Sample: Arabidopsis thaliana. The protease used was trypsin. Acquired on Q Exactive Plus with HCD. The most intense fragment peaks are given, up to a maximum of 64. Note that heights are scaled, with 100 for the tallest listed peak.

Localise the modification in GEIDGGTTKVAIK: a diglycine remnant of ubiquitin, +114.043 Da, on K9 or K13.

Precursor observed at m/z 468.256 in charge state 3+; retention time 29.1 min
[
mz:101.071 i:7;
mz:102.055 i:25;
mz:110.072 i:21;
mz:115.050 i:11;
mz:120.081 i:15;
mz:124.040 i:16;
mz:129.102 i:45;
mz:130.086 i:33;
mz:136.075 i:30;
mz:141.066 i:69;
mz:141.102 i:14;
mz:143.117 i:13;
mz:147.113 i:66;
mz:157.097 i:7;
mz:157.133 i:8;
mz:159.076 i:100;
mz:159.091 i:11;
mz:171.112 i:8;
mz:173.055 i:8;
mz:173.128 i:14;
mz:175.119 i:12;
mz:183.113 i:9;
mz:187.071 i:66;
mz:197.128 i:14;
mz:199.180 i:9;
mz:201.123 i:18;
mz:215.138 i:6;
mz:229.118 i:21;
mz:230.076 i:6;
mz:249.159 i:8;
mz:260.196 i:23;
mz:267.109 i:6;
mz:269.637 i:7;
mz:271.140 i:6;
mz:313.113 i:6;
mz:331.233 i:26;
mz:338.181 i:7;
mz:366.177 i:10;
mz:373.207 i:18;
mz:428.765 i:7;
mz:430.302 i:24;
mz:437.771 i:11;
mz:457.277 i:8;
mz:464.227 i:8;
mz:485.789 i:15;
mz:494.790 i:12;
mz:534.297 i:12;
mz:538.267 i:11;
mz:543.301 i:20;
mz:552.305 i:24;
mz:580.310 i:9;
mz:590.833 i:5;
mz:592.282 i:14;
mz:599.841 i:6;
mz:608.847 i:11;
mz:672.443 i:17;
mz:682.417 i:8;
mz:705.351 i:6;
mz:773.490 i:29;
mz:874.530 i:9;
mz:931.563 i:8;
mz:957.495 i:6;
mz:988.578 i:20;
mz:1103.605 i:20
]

y1 at 147.113, y3 at 331.233 and y4 at 430.302 will fit K9 but will not fit K13. The modified residue is K9: GEIDGGTTK[GG]VAIK.

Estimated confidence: near certain
Interpreted peaks: 159.076: a2, 187.071: b2, 147.113: y1, 129.102: y1-H2O, 130.086: y1-NH3, 773.490: y6, 331.233: y3, 102.055: immonium E, 552.305: y10++, 430.302: y4, 260.196: y2, 229.118: int. ID, 543.301: y10-H2O++, 1103.605: y10, 988.578: y9, 201.123: int. ID-CO, 672.443: y5, 485.789: y9-H2O++, 143.117: int. VA-CO, 494.790: y9++, 437.771: y7++, 115.050: int. GG, 608.847: y11++, 874.530: y7, 457.277: y8-H2O++, 173.055: int. DG, 171.112: int. VA, 931.563: y8, 428.765: y7-H2O++, 230.076: int. DGG, 599.841: y11-H2O++